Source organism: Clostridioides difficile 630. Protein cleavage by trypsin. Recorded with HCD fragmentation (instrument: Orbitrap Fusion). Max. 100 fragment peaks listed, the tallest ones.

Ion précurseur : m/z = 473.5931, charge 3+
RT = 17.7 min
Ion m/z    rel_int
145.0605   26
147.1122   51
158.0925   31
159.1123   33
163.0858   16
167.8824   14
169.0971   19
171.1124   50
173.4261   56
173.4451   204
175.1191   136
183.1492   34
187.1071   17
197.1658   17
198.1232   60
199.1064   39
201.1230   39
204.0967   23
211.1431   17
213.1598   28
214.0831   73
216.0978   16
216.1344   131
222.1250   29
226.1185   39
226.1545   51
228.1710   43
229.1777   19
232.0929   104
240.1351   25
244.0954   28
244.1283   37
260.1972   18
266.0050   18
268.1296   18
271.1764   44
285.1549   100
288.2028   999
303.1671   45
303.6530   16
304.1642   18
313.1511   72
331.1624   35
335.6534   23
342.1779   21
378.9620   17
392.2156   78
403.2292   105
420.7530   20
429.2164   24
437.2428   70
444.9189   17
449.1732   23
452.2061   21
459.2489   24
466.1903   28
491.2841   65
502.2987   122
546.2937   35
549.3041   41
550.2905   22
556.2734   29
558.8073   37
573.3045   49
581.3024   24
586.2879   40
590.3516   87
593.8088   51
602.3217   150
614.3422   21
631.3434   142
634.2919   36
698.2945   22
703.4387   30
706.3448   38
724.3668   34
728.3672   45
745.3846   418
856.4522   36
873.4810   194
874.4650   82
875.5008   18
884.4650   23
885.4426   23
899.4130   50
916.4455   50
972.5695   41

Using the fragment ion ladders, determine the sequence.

Converting the precursor at m/z 473.5931 (3+) to neutral mass gives 1417.757 Da.

The y-ion series, read from the C-terminus, with a start of 19.018 (water plus a proton):
y1 175.1191: +156.1013 = R
y2 288.2028: +113.0837 = L/I
y3 403.2292: +115.0264 = D
y4 502.2987: +99.0695 = V
y5 631.3434: +129.0447 = E
y6 745.3846: +114.0412 = N
y7 873.4810: +128.0964 = K
From: last y ion; to: whole peptide (MH+); difference: 545.28 = an unresolved gap

The b series is read from the N-terminus and starts from a proton (1.007):
b2 216.1344: +215.1271 = a gap, perhaps K + S
b3 303.1671: +87.0327 = S
b 546.2937: +243.1266 = a gap, perhaps D + K, or R + S

These steps get as far as <215.1271>S<243.1266>KNEVDLR, leaving the gaps open. I and L are not distinguished.

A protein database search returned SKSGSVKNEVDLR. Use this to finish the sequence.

215.1271 Da is SK, whose residues add up to 215.127.
243.1266 Da is GSV, whose residues add up to 243.122.
Calculated mass 1417.753 Da; observed 1417.757 Da.

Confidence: 99%
Ions assigned: 288.2028: y2, 745.3846: y6, 873.4810: y7, 602.3217: y11^2, 631.3434: y5, 175.1191: y1, 216.1344: b2, 502.2987: y4, 403.2292: y3, 232.0929: SGS internal, 285.1549: b3-18, 214.0831: SGS-18 internal, 437.2428: y7^2, 198.1232: b2-18, 593.8088: y11-17^2, 303.1671: b3, 271.1764: y2-17, 228.1710: VK internal, 199.1064: b2-17, 226.1185: GSV-18 internal, 244.1283: GSV internal, 558.8073: y10^2, 856.4522: y7-17, 546.2937: b6, 331.1624: SGSV internal, 159.1123: SV-28 internal, 158.0925: y1-17, 244.0954: NE internal, 145.0605: SG internal, 550.2905: y10-17^2, 342.1779: b4-18, 169.0971: SV-18 internal, 187.1071: SV internal, 216.0978: NE-28 internal